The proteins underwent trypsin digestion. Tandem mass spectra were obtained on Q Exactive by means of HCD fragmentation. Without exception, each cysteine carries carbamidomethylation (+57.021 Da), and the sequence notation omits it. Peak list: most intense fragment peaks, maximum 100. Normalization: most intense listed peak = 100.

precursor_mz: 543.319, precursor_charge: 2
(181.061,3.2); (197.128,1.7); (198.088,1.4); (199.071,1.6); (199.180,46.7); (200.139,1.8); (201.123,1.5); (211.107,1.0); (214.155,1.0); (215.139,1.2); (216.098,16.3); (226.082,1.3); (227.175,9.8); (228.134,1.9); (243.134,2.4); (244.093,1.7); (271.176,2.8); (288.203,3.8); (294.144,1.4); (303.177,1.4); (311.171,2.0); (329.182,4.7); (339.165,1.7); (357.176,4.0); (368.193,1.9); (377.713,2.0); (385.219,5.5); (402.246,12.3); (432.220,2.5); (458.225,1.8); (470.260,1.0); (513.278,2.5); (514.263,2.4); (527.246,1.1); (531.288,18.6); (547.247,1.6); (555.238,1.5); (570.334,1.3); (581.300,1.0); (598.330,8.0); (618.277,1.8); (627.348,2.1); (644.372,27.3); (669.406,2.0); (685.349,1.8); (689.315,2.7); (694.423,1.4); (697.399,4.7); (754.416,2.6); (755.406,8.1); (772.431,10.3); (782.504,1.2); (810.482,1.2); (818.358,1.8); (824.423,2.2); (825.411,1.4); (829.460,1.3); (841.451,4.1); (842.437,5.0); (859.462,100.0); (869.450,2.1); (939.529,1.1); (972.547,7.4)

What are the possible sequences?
{"LISQIENLR": "very high"}

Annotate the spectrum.
198.088	int. SQ-H2O
199.180	a2
200.139	int. NL-CO
201.123	int. IS
215.139	int. IE-CO
216.098	int. SQ
226.082	int. EN-H2O
227.175	b2
228.134	int. NL
243.134	int. IE
244.093	int. EN
271.176	y2-NH3
288.203	y2
311.171	int. ISQ-H2O
329.182	int. ISQ
339.165	int. IEN-H2O
357.176	int. IEN
377.713	y6-H2O++
385.219	y3-NH3
402.246	y3
458.225	int. SQIE
470.260	int. IENL
513.278	y4-H2O
514.263	y4-NH3
531.288	y4
627.348	y5-NH3
644.372	y5
754.416	y6-H2O
755.406	y6-NH3
772.431	y6
841.451	y7-H2O
842.437	y7-NH3
859.462	y7
972.547	y8

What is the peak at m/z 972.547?
m/z 972.547 is assigned as y8, that is, the last 8 residues (ISQIENLR), charge 1+.

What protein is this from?
Uncharacterized protein (LMXM_34_3720, E9B6Q0), residues 404 to 412.

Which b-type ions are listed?
b2.

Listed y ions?
y2, y3, y4, y5, y6, y7 and y8.